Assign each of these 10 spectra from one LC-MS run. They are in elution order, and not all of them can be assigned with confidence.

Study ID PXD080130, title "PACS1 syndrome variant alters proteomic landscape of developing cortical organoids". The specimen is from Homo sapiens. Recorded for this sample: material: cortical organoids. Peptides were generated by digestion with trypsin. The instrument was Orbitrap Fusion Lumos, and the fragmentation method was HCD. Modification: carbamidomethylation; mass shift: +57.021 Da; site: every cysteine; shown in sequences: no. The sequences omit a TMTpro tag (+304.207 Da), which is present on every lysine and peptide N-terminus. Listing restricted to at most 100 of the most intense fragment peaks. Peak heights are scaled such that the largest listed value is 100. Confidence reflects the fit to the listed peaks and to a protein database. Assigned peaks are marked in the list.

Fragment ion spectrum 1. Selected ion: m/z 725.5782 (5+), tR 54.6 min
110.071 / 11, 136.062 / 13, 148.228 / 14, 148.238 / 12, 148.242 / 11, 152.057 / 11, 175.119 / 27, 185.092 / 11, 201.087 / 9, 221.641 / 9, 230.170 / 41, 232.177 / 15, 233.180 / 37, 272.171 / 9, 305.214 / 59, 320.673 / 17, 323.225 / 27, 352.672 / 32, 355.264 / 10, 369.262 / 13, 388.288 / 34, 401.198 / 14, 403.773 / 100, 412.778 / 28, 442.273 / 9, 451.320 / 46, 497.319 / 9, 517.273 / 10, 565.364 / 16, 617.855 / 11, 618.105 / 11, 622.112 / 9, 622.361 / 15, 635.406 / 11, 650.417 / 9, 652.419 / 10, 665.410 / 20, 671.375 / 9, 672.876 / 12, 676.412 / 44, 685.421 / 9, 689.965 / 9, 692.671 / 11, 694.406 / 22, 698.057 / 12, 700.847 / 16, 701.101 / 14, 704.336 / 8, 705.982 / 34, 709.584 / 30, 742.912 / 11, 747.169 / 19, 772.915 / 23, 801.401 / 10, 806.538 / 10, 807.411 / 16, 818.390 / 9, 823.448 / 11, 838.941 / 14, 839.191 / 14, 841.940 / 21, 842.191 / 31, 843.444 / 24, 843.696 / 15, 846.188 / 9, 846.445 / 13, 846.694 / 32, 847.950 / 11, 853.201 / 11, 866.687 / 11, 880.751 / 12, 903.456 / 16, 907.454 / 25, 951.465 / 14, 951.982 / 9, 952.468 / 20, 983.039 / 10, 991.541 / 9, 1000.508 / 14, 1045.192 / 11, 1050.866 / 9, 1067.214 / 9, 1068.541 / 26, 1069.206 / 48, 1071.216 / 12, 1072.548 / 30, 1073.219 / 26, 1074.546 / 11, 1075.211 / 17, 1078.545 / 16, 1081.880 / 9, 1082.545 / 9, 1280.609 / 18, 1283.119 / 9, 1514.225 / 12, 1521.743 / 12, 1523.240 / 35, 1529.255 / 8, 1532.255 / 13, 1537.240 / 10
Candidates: unassigned

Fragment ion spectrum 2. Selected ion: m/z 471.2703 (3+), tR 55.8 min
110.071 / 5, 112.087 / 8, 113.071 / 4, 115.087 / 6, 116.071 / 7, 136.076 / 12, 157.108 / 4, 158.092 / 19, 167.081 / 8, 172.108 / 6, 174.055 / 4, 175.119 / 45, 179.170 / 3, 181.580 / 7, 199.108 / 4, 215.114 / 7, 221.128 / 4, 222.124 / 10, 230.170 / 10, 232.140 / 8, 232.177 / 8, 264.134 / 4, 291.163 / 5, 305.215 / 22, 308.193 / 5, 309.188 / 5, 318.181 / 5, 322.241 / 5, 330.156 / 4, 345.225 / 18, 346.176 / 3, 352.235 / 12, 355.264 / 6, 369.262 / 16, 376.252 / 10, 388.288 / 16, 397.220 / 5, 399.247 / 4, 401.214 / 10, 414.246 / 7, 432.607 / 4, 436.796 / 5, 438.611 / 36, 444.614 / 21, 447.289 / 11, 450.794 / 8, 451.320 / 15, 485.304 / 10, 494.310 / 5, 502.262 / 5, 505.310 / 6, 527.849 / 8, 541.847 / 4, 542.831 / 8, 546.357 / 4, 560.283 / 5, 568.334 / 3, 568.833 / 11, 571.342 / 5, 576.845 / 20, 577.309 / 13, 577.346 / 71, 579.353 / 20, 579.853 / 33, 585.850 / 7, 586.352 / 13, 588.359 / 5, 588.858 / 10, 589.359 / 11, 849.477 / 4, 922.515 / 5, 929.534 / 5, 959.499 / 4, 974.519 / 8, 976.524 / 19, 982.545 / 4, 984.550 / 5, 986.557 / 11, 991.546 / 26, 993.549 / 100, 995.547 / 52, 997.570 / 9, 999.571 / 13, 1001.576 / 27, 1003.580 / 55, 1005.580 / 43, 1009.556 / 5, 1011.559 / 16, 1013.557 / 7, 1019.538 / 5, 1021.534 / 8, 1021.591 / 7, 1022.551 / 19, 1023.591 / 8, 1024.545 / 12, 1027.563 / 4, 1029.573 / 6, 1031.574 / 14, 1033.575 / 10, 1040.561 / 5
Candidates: no peptide assigned

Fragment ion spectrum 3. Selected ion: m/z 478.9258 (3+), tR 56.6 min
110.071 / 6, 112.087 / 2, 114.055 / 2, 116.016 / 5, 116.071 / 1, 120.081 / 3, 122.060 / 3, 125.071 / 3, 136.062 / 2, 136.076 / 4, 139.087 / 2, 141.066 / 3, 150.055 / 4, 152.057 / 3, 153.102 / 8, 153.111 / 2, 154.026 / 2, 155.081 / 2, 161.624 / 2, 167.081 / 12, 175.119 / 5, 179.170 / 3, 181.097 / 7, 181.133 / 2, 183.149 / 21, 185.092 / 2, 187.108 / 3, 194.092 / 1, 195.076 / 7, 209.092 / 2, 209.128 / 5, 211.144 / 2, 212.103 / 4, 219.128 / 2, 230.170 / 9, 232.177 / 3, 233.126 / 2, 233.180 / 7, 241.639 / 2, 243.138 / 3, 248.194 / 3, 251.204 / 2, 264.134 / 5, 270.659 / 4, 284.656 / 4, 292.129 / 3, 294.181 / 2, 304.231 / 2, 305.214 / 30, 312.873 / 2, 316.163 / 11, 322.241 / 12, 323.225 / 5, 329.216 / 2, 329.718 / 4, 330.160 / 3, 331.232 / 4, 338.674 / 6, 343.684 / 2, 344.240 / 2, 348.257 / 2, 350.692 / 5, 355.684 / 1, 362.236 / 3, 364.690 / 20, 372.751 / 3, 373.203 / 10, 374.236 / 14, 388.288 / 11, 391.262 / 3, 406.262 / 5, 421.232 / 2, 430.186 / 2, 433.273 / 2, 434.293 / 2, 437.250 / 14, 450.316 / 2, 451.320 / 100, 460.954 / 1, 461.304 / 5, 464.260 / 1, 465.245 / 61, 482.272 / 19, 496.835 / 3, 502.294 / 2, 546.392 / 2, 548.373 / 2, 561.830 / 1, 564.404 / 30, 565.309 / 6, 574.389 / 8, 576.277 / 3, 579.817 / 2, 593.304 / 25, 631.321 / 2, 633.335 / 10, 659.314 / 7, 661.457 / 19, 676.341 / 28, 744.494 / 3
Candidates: no confident match

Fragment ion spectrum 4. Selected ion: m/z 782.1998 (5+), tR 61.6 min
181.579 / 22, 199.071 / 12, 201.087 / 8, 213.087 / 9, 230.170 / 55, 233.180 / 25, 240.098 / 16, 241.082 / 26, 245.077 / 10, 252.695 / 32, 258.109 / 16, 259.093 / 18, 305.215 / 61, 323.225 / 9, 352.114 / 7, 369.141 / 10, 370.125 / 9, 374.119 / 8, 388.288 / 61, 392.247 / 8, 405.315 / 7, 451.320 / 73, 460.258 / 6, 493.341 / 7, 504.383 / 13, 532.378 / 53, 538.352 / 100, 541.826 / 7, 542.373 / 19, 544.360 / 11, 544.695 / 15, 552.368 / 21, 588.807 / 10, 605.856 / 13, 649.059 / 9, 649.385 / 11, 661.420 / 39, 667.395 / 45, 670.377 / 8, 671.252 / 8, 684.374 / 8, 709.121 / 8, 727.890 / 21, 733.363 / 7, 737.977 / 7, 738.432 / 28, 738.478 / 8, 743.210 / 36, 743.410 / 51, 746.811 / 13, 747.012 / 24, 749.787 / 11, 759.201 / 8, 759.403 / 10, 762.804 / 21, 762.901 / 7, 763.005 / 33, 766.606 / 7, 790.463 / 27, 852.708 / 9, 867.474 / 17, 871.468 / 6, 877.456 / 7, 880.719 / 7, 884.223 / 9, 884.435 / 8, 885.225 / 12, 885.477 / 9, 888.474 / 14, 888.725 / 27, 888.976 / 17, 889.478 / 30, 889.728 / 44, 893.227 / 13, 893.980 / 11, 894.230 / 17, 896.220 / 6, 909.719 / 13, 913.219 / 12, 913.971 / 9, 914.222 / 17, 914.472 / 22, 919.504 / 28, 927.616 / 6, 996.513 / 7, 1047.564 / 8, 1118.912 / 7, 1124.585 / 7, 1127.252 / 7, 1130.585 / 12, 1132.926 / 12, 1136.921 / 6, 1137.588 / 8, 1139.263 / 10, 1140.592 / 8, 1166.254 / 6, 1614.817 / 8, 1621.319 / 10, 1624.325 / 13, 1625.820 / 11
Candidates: unidentified

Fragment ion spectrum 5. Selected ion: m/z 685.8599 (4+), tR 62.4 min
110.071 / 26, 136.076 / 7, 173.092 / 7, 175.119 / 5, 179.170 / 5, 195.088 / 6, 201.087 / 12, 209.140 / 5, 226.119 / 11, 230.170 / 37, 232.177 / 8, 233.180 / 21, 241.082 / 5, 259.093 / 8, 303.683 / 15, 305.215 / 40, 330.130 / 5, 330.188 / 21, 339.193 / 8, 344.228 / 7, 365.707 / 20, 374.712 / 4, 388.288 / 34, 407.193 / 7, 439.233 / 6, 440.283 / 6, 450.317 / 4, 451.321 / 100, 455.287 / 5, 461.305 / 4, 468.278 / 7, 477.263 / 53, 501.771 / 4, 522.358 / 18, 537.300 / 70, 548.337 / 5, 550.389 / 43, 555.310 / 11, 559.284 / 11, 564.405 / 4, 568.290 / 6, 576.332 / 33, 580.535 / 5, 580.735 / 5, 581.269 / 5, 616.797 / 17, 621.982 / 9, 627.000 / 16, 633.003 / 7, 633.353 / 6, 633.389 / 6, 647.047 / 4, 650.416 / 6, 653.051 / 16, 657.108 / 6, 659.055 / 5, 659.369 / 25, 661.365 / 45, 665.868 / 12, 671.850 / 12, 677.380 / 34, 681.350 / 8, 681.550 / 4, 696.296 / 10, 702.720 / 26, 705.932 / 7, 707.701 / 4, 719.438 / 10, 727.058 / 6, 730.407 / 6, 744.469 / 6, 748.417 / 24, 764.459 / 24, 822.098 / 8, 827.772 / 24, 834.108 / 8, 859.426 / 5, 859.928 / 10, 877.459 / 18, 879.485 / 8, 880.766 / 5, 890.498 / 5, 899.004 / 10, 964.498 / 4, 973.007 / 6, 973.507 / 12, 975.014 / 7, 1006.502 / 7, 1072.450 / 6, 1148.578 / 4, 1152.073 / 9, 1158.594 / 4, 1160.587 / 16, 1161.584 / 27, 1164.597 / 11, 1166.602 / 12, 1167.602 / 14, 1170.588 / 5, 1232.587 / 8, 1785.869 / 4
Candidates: not identified

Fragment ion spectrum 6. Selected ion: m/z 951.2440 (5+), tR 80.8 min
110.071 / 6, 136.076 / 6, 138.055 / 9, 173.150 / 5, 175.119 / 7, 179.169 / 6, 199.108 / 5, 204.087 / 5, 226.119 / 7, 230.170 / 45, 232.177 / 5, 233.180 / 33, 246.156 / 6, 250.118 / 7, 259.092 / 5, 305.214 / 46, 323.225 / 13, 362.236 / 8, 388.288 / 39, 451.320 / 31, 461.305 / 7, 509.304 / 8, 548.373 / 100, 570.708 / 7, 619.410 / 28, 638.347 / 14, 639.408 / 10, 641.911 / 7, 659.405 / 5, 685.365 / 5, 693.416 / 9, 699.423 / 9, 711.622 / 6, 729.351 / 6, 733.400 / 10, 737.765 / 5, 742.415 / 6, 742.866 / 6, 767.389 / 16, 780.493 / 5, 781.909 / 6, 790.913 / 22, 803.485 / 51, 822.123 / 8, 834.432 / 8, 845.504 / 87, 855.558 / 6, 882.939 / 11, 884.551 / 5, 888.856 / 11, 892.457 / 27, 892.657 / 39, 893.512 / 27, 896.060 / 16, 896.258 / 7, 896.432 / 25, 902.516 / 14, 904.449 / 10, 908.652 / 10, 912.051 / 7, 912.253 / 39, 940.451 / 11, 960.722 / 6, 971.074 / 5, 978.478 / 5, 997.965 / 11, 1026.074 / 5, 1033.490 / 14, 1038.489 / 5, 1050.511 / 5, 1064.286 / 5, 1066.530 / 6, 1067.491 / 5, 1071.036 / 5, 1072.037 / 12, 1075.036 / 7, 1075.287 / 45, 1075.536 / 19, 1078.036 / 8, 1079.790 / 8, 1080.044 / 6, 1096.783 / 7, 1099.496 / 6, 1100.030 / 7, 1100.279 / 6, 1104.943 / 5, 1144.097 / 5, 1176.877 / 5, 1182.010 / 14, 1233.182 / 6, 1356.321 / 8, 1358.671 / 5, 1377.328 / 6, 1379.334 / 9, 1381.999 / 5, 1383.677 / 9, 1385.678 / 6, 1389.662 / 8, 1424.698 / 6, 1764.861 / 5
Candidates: not identified

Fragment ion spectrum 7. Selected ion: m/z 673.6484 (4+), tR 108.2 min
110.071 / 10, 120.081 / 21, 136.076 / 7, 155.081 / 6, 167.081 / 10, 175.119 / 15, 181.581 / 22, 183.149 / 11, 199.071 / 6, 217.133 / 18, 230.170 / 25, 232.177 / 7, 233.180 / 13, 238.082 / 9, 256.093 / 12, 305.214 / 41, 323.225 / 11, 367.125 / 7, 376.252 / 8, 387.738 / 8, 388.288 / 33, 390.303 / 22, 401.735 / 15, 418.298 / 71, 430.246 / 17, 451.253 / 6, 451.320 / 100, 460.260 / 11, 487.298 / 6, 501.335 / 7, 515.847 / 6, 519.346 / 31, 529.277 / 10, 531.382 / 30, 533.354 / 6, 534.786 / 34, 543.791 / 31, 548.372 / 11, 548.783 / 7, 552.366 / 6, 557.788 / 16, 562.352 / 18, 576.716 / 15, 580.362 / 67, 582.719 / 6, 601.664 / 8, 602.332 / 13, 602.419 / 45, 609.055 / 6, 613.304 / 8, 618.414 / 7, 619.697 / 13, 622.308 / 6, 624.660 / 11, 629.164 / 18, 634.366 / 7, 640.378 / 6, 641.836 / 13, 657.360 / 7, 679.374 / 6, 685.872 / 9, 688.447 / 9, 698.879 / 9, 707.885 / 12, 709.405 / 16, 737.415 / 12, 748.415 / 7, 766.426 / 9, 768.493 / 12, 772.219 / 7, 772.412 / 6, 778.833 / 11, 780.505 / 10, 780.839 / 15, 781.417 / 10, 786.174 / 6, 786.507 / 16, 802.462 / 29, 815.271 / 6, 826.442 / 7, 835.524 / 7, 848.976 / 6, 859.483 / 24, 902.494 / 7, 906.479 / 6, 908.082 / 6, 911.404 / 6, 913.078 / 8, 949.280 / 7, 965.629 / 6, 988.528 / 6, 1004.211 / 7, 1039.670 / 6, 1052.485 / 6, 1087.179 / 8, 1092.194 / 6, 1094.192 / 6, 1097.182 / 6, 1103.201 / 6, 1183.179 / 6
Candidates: no peptide assigned

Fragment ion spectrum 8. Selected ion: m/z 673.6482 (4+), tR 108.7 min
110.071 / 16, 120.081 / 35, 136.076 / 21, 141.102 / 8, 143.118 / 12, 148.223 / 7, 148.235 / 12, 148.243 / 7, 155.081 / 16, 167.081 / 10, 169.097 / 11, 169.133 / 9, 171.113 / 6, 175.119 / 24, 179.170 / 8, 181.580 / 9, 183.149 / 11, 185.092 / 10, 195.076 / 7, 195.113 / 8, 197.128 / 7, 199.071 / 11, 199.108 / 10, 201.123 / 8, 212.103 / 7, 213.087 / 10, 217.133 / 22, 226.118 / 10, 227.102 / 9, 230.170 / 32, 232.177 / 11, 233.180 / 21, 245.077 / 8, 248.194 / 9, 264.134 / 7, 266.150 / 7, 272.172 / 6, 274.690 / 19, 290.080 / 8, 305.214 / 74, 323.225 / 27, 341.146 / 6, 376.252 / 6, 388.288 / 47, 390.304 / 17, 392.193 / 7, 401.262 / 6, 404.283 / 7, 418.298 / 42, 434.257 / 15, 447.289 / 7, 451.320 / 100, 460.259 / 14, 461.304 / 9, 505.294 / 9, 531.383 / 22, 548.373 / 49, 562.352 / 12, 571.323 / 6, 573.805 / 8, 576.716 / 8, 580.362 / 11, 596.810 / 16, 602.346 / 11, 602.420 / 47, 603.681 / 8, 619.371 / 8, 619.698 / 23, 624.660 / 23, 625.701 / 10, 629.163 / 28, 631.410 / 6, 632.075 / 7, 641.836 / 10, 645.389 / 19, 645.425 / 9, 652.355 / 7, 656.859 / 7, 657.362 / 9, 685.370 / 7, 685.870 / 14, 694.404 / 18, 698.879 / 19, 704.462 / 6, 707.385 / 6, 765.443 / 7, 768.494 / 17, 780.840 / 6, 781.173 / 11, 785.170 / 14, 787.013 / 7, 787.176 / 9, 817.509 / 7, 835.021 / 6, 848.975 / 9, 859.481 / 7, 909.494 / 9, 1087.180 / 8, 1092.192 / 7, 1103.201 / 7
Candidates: unidentified

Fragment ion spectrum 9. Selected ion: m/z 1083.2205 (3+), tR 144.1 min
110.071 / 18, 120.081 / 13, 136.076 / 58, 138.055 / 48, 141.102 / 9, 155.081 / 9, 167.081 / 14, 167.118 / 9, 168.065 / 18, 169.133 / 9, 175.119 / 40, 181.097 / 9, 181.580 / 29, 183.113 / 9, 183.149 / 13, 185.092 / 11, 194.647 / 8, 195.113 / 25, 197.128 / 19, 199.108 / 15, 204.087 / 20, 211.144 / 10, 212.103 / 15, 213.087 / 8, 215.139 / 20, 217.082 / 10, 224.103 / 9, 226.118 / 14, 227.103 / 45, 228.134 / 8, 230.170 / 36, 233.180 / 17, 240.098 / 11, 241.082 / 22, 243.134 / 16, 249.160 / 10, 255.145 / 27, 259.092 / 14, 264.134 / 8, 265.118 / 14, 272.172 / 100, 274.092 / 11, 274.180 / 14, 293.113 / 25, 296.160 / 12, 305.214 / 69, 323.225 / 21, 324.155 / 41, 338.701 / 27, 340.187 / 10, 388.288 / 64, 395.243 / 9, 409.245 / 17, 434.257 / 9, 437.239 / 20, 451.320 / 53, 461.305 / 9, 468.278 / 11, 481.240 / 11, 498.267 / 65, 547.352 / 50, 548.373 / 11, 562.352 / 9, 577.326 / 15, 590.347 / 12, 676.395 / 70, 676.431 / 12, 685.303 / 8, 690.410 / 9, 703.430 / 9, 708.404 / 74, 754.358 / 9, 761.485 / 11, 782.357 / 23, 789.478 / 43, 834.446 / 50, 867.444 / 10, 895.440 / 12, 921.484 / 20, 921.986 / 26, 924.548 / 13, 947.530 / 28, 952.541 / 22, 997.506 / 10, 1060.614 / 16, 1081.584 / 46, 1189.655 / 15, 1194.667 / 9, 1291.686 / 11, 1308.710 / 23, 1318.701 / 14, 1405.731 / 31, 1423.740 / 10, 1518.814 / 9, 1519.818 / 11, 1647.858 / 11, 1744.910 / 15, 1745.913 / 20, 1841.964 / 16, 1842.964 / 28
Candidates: unidentified

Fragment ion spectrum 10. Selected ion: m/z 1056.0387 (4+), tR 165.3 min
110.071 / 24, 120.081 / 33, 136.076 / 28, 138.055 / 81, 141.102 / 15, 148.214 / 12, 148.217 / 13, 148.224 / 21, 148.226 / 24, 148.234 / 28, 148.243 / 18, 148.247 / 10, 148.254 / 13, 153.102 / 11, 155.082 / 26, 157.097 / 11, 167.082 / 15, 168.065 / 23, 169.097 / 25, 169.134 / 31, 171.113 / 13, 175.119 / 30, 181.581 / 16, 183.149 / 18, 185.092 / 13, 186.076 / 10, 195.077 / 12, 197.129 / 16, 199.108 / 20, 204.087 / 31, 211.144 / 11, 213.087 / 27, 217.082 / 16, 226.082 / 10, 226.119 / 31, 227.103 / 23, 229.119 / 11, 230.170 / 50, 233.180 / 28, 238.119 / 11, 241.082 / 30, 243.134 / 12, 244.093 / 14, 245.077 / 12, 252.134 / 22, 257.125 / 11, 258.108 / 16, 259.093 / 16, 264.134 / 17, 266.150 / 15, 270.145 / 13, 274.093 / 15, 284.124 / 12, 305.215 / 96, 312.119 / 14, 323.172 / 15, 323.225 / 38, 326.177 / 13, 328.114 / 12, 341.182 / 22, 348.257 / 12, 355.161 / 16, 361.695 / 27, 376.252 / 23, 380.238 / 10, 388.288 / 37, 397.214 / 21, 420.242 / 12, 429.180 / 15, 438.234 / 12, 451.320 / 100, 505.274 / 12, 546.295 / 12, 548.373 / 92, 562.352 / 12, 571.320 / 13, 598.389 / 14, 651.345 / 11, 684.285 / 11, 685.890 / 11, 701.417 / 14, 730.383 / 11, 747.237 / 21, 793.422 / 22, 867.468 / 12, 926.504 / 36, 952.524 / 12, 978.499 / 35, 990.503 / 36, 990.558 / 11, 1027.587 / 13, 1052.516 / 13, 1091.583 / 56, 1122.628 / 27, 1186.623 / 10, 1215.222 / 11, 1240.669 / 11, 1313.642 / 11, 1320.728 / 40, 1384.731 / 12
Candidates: no peptide assigned